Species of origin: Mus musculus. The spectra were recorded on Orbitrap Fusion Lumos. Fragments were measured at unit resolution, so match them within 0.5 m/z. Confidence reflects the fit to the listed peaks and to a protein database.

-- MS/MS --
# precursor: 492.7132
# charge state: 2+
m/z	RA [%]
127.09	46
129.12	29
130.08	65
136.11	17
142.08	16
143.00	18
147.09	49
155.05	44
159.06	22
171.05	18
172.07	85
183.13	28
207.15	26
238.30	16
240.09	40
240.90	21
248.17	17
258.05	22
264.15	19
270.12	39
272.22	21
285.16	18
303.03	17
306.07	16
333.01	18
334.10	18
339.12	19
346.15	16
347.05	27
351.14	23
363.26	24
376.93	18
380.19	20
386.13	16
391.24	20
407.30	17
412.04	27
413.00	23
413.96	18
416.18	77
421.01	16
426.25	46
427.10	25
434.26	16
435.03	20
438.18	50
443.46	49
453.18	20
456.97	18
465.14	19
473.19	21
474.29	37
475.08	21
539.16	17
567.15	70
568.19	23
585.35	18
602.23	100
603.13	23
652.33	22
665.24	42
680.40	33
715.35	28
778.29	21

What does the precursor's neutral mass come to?
Using (m/z − 1.00728) × 2, the mass is 983.412 Da.

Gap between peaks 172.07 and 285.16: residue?
Subtraction gives 113.09, which matches the residue mass of leucine or isoleucine (L/I) (113.08).

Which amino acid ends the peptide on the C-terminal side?
It is lysine (K).

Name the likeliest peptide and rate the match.
GNLWS(ph)AEK
Estimated confidence: near certain

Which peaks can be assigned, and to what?
| m/z | ion |
|---|---|
| 129.12 | y1-H2O |
| 147.09 | y1 |
| 155.05 | b2-NH3 |
| 159.06 | immonium W |
| 172.07 | b2 |
| 285.16 | b3 |
| 347.05 | y3 |
| 407.30 | y6++ |
| 416.18 | y4-H3PO4 |
| 443.46 | parent-H3PO4++ |
| 453.18 | b4-H2O |
| 602.23 | y5-H3PO4 |
| 603.13 | y5-H3PO4 13C |
| 715.35 | y6-H3PO4 |